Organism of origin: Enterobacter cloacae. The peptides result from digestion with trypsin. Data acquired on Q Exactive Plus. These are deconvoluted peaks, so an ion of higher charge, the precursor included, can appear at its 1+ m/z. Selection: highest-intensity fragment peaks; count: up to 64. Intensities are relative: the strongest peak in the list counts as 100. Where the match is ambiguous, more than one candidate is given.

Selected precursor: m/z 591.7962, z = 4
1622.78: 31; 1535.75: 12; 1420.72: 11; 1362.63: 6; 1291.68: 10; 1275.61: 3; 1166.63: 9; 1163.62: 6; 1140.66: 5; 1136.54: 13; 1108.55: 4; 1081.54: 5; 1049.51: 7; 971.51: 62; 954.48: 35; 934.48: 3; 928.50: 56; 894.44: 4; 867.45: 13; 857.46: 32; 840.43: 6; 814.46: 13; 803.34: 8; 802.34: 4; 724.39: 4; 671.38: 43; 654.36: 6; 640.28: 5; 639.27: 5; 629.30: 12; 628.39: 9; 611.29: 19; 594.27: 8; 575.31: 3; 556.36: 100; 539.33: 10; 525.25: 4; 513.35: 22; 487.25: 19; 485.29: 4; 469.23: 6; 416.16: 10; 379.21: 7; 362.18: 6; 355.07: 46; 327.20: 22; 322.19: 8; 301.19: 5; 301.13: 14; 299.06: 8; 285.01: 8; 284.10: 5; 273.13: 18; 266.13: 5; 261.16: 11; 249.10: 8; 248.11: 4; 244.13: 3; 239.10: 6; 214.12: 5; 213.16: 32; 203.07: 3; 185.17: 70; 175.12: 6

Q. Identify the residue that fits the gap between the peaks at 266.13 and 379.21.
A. The two peaks differ by 113.08; this matches leucine or isoleucine (L/I), residue mass 113.08.

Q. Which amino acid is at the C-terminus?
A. Lysine, symbol K.

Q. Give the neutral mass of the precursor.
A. In daltons, 2363.156, from (m/z − 1.00728) × 4.

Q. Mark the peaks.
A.
ion	m/z
y2+	261.16
y4+	487.25
y4++	244.13
y7+	894.44
y9+	1163.62
y10+	1291.68
y11+	1420.72
y12+	1535.75
y13+	1622.78
b2+	266.13
b3+	379.21
b5+	629.30
b2-H2O+	248.11
b2-NH3+	249.10
b3-NH3+	362.18
b4-NH3+	525.25
b5-H2O+	611.29
b6-H2O+	724.39

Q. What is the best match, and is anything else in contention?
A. QHLYSISDEQLRPYFPENK - almost certain

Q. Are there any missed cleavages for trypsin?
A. No site was missed.

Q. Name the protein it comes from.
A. oligopeptidase A (prlC, A0AA42R2B4), residues 343 to 361 (not unique: other genes encoding it, 8).